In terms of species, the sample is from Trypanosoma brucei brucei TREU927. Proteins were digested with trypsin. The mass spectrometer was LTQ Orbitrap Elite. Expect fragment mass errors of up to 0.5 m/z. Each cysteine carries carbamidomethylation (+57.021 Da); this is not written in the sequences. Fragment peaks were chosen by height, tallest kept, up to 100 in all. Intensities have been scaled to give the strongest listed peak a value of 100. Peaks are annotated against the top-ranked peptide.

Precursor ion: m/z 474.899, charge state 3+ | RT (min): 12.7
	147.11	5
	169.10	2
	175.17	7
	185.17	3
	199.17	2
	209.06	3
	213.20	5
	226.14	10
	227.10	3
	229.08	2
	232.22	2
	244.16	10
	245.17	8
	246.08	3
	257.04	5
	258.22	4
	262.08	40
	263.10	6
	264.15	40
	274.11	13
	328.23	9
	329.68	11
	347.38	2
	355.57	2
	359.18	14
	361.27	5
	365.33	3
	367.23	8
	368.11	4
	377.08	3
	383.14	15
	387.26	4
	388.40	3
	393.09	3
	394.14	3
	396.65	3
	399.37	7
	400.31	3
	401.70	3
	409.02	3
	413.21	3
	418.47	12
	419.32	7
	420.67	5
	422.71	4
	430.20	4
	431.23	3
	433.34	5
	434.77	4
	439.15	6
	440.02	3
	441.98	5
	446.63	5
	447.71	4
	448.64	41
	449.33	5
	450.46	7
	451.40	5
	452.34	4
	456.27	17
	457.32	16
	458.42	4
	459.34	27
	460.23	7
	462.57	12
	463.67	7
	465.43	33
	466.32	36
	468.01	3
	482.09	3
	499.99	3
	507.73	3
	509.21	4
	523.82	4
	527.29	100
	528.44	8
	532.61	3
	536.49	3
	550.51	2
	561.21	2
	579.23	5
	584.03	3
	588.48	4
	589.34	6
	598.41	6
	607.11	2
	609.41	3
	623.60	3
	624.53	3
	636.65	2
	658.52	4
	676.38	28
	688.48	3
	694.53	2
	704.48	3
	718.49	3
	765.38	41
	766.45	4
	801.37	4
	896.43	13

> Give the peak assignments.
  175.17 y1
  262.08 y2
  359.18 y3
  430.20 y4
  527.29 y5
  264.15 y5++
  329.68 y6++
  765.38 b7
  383.14 b7++
  896.43 b8
  448.64 b8++
  244.16 y2-H2O
  676.38 b6-H2O
  528.44 y5 isotope
  766.45 b7 isotope

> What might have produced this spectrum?
HQEELGAMPAPSR
Chance of being right: 99%

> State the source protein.
Large ribosomal subunit protein uL29m (Tb09.160.5240, Q38EM7), residues 71 to 83.

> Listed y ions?
y1, y2, y3, y4, y5 and y6.